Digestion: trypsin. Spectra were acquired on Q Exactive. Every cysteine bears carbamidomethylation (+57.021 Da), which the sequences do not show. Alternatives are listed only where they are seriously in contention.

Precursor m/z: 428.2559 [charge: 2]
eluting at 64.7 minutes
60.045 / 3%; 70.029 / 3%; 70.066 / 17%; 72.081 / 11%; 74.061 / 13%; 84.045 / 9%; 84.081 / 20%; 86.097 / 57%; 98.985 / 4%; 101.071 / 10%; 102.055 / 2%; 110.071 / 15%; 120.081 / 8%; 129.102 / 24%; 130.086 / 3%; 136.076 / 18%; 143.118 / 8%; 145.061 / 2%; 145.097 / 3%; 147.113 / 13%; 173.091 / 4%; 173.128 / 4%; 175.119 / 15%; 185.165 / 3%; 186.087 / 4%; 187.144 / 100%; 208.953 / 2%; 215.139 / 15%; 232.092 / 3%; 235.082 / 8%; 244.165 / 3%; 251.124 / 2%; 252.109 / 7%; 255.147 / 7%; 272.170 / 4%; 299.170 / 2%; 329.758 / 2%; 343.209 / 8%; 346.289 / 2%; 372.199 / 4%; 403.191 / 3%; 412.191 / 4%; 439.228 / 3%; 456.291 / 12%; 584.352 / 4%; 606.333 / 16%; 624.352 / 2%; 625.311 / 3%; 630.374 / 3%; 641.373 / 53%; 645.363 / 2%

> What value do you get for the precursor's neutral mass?
854.497 Da, from (m/z − 1.00728) × 2.

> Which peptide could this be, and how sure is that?
TLGQLAPR (confidence 99%)

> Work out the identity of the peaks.
- 175.119: y1 +R
- 272.170: y2 +P
- 343.209: y3 +A
- 456.291: y4 +L
- 641.373: y6 +GQ
- 215.139: b2 +TL
- 255.147: y2-NH3
- 624.352: y6-NH3
- 74.061: a1
- 187.144: a2
- 244.165: a3
- 186.087: internal-GQ
- 299.170: internal-LGQ
- 70.066: immonium P
- 84.045: immonium Q-NH3
- 86.097: immonium L/I
- 101.071: immonium Q

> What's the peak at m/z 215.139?
That peak, m/z 215.139, is b2: the first 2 residues (TL), charge 1+.

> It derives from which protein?
CobW C-terminal domain-containing protein (THAPSDRAFT_39666, B8BVJ4, Thalassiosira pseudonana), residues 84 to 91.